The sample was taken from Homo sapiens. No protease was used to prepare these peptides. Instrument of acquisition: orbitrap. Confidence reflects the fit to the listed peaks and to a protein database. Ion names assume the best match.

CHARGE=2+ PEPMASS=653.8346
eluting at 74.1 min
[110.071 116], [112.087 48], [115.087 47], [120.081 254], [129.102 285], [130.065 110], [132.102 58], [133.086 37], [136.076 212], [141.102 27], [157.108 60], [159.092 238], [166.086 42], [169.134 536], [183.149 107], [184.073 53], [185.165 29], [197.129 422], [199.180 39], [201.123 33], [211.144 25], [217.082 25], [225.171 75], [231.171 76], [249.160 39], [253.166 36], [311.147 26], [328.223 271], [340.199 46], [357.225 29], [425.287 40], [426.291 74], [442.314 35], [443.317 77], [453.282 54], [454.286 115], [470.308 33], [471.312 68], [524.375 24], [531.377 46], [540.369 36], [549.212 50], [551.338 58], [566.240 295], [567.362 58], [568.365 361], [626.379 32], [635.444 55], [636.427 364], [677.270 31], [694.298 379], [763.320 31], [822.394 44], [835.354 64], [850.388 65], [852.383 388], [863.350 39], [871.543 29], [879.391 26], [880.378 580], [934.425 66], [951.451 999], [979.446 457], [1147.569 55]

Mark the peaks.
R-NH3 immonium (112.087) | y1 (132.102) | Y immonium (136.076) | W immonium (159.092) | y2 (231.171) | y3 (328.223) | b4-NH3 (549.212) | b4 (566.240) | b5-NH3 (677.270) | b5 (694.298) | a6 (852.383) | b6-NH3 (863.350) | b6 (880.378) | a7 (951.451) | b7 (979.446)

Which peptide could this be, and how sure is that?
RYMDQWVPVI (prob. 0.99)